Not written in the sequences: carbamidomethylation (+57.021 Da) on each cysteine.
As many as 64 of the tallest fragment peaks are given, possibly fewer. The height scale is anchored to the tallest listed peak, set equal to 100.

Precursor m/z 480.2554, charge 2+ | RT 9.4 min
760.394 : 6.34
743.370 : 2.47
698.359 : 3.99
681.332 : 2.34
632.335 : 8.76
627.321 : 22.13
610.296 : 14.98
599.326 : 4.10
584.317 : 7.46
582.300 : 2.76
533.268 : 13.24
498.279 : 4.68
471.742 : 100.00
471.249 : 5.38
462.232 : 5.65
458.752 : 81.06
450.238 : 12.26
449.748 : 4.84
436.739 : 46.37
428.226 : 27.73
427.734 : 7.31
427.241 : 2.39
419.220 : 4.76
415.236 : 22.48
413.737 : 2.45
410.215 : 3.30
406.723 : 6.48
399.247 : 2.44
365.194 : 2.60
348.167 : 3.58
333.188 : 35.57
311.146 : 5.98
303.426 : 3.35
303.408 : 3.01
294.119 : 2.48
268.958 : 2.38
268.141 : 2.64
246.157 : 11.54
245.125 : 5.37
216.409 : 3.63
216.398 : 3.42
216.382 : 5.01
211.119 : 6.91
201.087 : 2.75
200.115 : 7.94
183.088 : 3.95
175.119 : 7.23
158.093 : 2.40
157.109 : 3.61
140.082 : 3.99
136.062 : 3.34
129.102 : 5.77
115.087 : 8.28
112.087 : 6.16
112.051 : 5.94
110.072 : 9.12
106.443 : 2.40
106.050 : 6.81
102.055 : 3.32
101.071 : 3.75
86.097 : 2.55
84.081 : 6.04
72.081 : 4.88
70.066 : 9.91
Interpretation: (+43.01)-RQVAEARS - good
Error: +1.9 ppm
Matched intensity: 51%
Explained peaks:
m/z 106.050: y1+
m/z 333.188: y3+
m/z 462.232: y4+
m/z 533.268: y5+
m/z 632.335: y6+
m/z 760.394: y7+
m/z 200.115: b1+
m/z 427.241: b3+
m/z 498.279: b4+
m/z 627.321: b5+
m/z 698.359: b6+
m/z 427.734: b7++
m/z 245.125: y2-NH3+
m/z 743.370: y7-NH3+
m/z 311.146: b2-NH3+
m/z 410.215: b3-NH3+
m/z 610.296: b5-NH3+
m/z 681.332: b6-NH3+
m/z 419.220: b7-NH3++
m/z 399.247: a3+
m/z 599.326: a5+
m/z 471.249: parent-H2O++
m/z 471.742: parent-NH3++
m/z 201.087: internal AE
m/z 428.226: internal AEAR
m/z 72.081: Imm-V
m/z 101.071: Imm-Q
m/z 102.055: Imm-E
m/z 112.087: Imm-R-NH3

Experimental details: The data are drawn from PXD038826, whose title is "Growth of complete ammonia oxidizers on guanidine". Source organism: Candidatus Nitrospira inopinata. Peptides were produced with trypsin as the protease. Precursors were fragmented using HCD; instrument: Q Exactive HF.